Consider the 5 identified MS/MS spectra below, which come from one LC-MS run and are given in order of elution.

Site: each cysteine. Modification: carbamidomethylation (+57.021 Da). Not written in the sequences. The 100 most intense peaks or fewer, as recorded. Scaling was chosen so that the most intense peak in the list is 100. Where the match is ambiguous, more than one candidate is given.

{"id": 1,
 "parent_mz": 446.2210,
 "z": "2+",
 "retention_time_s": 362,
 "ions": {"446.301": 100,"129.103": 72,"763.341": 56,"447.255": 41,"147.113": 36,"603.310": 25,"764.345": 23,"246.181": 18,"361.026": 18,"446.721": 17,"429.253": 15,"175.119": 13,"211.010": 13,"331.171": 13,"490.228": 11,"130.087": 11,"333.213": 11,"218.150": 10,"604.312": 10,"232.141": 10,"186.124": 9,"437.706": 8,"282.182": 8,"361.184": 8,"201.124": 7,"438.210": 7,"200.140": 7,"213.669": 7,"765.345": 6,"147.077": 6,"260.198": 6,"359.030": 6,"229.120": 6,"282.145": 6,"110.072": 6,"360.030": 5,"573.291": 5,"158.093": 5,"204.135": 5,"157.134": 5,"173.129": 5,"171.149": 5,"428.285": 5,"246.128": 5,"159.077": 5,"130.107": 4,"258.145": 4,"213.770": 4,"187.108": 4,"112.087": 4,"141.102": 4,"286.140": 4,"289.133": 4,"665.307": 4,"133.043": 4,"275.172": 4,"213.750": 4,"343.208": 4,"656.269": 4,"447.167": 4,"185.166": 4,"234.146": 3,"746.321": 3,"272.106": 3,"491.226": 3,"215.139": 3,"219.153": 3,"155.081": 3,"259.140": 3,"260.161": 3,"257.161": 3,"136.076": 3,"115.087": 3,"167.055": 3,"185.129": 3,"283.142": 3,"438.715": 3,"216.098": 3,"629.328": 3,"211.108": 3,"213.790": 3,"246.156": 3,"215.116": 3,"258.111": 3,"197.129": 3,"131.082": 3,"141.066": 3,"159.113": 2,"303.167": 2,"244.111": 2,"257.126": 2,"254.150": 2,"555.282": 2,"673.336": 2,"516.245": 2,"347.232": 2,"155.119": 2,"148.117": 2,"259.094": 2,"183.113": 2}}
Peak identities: 175.119 y1 +R | 232.141 y2 +G | 361.184 y3 +E | 490.228 y4 +E | 603.310 y5 +L | 763.341 y6 +C | 289.133 b2 +KC | 158.093 y1-NH3 | 215.116 y2-NH3 | 746.321 y6-NH3 | 272.106 b2-NH3 | 257.126 b4-H2O++ | 437.706 p-NH3++ | 112.087 imm. R-NH3 | 133.043 imm. C(cam) | 438.210 p-NH3++ 13C | 438.715 p-NH3++ 13C2 | 604.312 y5 13C | 764.345 y6 13C | 765.345 y6 13C2
Proposed peptides:
1) KCLEEGR	99%

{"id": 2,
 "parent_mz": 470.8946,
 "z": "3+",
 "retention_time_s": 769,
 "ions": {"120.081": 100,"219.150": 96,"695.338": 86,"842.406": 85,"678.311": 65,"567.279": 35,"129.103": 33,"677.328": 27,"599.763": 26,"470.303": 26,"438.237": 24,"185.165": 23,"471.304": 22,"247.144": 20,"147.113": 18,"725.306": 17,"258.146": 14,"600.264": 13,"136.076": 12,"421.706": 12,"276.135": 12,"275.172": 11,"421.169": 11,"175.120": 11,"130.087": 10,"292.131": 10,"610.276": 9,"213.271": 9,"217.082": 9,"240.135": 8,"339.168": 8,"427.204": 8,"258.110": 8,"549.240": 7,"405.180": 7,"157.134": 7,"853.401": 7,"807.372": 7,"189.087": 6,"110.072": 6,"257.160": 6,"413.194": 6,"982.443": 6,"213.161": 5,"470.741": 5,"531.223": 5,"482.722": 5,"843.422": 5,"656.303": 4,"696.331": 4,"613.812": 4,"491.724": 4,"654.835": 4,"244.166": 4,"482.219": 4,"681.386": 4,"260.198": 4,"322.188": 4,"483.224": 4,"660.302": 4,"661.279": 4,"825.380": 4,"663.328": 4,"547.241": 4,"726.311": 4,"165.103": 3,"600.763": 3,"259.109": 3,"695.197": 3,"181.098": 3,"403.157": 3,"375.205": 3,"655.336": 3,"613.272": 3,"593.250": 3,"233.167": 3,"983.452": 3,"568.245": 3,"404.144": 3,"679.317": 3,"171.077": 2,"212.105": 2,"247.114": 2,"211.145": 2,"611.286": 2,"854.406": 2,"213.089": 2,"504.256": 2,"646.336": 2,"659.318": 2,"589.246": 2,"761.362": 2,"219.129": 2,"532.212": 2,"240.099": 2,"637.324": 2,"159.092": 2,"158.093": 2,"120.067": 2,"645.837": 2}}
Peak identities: 175.120 y1 +R | 322.188 y2 +F | 482.219 y3 +C | 610.276 y4 +Q | 725.306 y5 +D | 853.401 y6 +K | 427.204 y6++ | 982.443 y7 +E | 491.724 y7++ | 599.763 y9++ +SE | 656.303 y10++ +I | 213.161 b2 +VI | 158.093 y1-NH3 | 593.250 y4-NH3 | 482.722 y7-H2O++ | 547.241 y8-H2O++ | 185.165 a2 | 120.081 imm. F | 483.224 y7-H2O++ 13C | 600.264 y9++ 13C | 600.763 y9++ 13C2 | 726.311 y5 13C | 854.406 y6 13C | 983.452 y7 13C
Proposed peptides:
1) VISEEKDQCFR	99%

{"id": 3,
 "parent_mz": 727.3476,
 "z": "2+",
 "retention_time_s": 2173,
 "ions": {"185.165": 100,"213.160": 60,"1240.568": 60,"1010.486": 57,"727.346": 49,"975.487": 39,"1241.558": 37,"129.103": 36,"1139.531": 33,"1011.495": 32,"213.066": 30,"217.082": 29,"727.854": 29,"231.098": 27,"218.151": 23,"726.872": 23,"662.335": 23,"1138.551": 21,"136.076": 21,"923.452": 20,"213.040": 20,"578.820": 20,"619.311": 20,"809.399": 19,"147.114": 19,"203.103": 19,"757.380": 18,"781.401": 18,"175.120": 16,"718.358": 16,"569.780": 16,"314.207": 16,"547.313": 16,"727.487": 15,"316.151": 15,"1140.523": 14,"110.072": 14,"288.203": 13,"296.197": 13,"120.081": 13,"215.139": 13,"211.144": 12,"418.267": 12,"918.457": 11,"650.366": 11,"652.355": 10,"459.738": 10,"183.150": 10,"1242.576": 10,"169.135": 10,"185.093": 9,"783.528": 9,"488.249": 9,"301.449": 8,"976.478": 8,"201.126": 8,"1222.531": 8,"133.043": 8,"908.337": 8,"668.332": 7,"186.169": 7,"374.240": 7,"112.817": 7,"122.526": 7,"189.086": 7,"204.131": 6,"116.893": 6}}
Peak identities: 175.120 y1 +R | 288.203 y2 +I | 650.366 y5 +QAY | 781.401 y6 +M | 918.457 y7 +H | 459.738 y7++ | 975.487 y8 +G | 488.249 y8++ | 1138.551 y9 +Y | 569.780 y9++ | 619.311 y10++ +V | 217.082 b2 +SE | 316.151 b3 +V | 189.086 a2 | 718.358 p-H2O++ | 110.072 imm. H | 136.076 imm. Y
Proposed peptides:
1) SEVYGHMQAYIR	99%

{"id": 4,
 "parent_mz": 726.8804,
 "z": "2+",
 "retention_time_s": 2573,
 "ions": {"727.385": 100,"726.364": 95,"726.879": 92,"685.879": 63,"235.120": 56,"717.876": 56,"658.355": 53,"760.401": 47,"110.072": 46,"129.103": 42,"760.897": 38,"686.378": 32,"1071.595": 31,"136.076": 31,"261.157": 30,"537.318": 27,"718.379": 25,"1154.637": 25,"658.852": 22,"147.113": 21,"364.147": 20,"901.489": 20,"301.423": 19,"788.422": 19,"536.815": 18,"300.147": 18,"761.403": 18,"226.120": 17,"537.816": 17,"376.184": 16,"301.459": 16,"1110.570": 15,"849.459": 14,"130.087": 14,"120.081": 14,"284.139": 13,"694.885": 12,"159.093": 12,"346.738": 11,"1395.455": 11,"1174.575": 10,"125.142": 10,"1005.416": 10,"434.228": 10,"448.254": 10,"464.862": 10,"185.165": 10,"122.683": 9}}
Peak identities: 147.113 y1 +K | 261.157 y2 +N | 376.184 y3 +D | 788.422 y7 | 901.489 y8 +I | 1071.595 y10 +GL | 658.355 y12++ +PM(+15.99) | 235.120 b2 +HP | 849.459 b8 | 129.103 y1-H2O | 130.087 y1-NH3 | 1154.637 y11-CH4SO | 364.147 b3-H2O | 1174.575 b11-H2O | 694.885 p-CH4SO++ | 717.876 p-H2O++ | 726.879 p++ | 110.072 imm. H | 658.852 y12++ 13C | 718.379 p-H2O++ 13C | 727.385 p++ 13C
Proposed peptides:
1) HPM(+15.99)GLIIALDDNK	99%

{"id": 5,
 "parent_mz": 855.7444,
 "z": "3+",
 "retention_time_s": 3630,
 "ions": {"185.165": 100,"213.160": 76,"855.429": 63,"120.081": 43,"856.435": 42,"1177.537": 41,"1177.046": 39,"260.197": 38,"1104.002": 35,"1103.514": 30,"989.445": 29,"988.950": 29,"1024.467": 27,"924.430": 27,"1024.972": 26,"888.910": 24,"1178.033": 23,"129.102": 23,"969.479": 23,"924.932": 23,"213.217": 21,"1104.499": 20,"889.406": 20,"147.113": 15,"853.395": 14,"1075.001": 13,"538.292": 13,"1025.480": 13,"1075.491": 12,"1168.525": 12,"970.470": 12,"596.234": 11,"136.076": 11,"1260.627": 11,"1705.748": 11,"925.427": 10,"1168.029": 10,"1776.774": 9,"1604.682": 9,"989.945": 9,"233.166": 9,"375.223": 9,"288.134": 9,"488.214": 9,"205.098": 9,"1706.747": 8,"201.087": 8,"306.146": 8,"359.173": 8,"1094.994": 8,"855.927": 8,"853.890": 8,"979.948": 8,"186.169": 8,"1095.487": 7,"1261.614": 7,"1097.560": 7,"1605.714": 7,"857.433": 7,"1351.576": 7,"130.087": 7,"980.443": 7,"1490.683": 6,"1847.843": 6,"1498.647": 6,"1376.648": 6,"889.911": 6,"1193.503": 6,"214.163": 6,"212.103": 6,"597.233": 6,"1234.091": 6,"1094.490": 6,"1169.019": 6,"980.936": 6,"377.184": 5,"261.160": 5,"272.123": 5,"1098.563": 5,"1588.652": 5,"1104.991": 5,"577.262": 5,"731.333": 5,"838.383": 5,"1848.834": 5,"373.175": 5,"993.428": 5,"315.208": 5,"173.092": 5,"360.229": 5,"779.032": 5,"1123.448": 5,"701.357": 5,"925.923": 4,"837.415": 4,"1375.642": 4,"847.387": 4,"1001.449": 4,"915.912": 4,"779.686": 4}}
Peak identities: 147.113 y1 +K | 260.197 y2 +I | 375.223 y3 +D | 538.292 y4 +Y | 701.357 y5 +Y | 969.479 y8 +NPG | 1097.560 y9 +K | 1260.627 y10 +Y | 1375.642 y11 +D | 1490.683 y12 +D | 1705.748 y14 +TN | 853.395 y14++ | 888.910 y15++ +A | 1847.843 y16 +A | 924.430 y16++ | 988.950 y17++ +E | 1024.467 y18++ +A | 1075.001 y19++ +T | 1103.514 y20++ +G | 1177.046 y21++ +F | 213.160 b2 +VL | 360.229 b3 +F | 129.102 y1-H2O | 130.087 y1-NH3 | 837.415 y7-H2O | 838.383 y7-NH3 | 915.912 y16-NH3++ | 979.948 y17-H2O++ | 1094.490 y20-H2O++ | 1168.029 y21-H2O++ | 847.387 b16-NH3++ | 185.165 a2 | 173.092 internal TA | 201.087 internal AE | 205.098 internal FG | 212.103 internal NP | 233.166 internal LF-CO | 261.160 internal LF | 272.123 internal AEA | 288.134 internal FGT-H2O | 306.146 internal FGT | 373.175 internal TAEA | 377.184 internal FGTA | 596.234 internal PGYYD | 120.081 imm. F | 136.076 imm. Y | 186.169 a2 13C | 214.163 b2 13C | 597.233 internal PGYYD 13C | 853.890 y14++ 13C | 889.406 y15++ 13C | 889.911 y15++ 13C2 | 924.932 y16++ 13C | 925.427 y16++ 13C2 | 925.923 y16++ 13C3 | 980.443 y17-H2O++ 13C | 980.936 y17-H2O++ 13C2 | 989.445 y17++ 13C | 989.945 y17++ 13C2 | 1024.972 y18++ 13C | 1025.480 y18++ 13C2 | 1094.994 y20-H2O++ 13C | 1095.487 y20-H2O++ 13C2 | 1098.563 y9 13C | 1168.525 y21-H2O++ 13C | 1169.019 y21-H2O++ 13C2 | 1177.537 y21++ 13C | 1178.033 y21++ 13C2 | 1376.648 y11 13C | 1706.747 y14 13C | 1848.834 y16 13C
Proposed peptides:
1) VLFGTAEAATNDDYKNPGYYDIK	99%

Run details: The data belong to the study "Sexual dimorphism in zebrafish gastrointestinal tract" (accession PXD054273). The analysed material came from Danio rerio. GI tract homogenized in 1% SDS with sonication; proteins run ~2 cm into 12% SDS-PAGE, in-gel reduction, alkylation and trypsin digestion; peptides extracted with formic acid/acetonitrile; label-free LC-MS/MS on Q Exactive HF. The sample: material: gastrointestinal tract. Cleaved with trypsin. Acquisition details: instrument Q Exactive HF, fragmentation HCD.